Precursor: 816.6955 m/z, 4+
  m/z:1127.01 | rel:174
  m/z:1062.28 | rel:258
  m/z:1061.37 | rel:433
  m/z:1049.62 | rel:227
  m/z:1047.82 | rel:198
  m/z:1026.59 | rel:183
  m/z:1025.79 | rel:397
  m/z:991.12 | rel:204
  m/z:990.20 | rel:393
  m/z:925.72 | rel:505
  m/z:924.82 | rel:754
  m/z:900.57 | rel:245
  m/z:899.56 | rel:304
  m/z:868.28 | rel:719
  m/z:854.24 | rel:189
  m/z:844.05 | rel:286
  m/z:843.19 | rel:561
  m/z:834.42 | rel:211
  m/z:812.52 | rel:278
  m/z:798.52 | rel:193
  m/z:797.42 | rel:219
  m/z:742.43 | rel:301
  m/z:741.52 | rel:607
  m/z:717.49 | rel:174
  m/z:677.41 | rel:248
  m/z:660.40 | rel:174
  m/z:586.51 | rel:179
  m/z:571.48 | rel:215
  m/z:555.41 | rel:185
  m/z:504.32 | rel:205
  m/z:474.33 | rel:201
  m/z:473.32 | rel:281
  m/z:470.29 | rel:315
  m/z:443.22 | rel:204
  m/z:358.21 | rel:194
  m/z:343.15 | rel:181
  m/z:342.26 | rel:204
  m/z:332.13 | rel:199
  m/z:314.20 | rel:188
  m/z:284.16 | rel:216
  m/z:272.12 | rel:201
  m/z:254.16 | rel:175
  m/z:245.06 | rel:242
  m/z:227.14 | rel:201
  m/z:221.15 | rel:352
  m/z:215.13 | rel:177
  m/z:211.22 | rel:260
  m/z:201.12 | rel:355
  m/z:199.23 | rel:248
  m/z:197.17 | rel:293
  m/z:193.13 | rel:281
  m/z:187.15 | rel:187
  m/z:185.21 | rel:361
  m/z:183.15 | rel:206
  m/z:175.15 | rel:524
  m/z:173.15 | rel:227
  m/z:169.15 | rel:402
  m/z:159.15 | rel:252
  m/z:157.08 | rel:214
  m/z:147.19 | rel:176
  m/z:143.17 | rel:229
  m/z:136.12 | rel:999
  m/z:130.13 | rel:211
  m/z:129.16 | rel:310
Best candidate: LSTLATGHTGIRPQTAELMAAMLSAGITPVVR, probability 0.99
Formula: C141H243N41O43S2
Monoisotopic mass: 3262.7530 Da
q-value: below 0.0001
Source protein: Histidine ammonia-lyase (hutH, A0QRN7)
Location: 107-138
Organism: Mycolicibacterium smegmatis
Stretches of unproven order: L1-S2, T3-Q14, T15-E17, M22-L23, G26-I27
Assignments: 173.15 a2, 175.15 y1, 183.15 b2-H2O, 187.15 y3(2+), 201.12 b2, 284.16 b3-H2O, 470.29 y4, 571.48 y5, 717.49 b14(2+), 741.52 y7, 742.43 y7 13C, 812.52 y8, 868.28 b17(2+), 899.56 y9, 924.82 b18(2+), 990.20 b19(2+), 1025.79 b20(2+), 1061.37 b21(2+)

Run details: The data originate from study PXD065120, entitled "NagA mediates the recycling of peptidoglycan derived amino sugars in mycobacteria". The analysed material came from Mycolicibacterium smegmatis. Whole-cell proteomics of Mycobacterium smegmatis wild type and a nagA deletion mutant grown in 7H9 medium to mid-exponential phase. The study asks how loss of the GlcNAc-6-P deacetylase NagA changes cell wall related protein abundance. Conditions of this sample: material: whole cells; medium: Middlebrook 7H9; time: mid-exponential phase (OD600 0.8); genotype: wild type. Digested with trypsin. Spectra from Orbitrap Fusion. Low-resolution MS/MS; allow 0.5 m/z on fragment masses.